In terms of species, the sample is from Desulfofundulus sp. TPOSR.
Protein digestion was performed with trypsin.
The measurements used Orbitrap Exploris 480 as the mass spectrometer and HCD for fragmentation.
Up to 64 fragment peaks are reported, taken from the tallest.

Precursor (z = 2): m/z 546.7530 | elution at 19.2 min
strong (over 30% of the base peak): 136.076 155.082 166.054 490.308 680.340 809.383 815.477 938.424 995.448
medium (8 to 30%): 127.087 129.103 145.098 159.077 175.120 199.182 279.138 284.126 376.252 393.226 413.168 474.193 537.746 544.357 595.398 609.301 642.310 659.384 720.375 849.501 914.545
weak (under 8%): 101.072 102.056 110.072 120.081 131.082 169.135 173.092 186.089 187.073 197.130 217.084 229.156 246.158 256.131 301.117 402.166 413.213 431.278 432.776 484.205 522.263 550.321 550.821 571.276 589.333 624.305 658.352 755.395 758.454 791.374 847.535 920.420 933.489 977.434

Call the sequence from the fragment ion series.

Precursor (2+) at m/z 546.7530: neutral mass 1091.491 Da.

y-ion ladder, read starting at the C-terminus, from H2O plus a proton (19.018):
y1 175.120: +156.102 = R
y2 246.158: +71.038 = A
y3 393.226: +147.068 = F
y5 609.301: +216.075 = a gap (could be C + L/I, or D + T, or E + S, in either order)
y6 680.340: +71.039 = A
y7 809.383: +129.043 = E
y8 938.424: +129.041 = E
y9 995.448: +57.024 = G
What is left from the last y ion to MH+: 97.05 = P

The b ions, taken from the N-terminus, build up from a proton (1.007):
b2 155.082: +154.075 = a gap (could be G + P, in either order)
b3 284.126: +129.044 = E
b4 413.168: +129.042 = E
b5 484.205: +71.037 = A

The steps fix PGEEA(216.075 Da)FAR, where a mass stands for residues that they leave open.

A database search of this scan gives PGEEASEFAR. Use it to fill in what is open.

216.075 = SE (calculated 216.075)
The whole peptide comes to 1091.488 Da, against 1091.491 measured.

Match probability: 99%
What each peak is:
102.056  imm(E)
120.081  imm(F)
127.087  a2
131.082  internal AS-CO
155.082  b2
159.077  internal AS
175.120  y1
187.073  internal GE
217.084  internal SE
246.158  y2
256.131  a3
284.126  b3
393.226  y3
413.168  b4
484.205  b5
537.746  prec-H2O++
609.301  y5
680.340  y6
791.374  y7-H2O
809.383  y7
920.420  y8-H2O
938.424  y8
977.434  y9-H2O
995.448  y9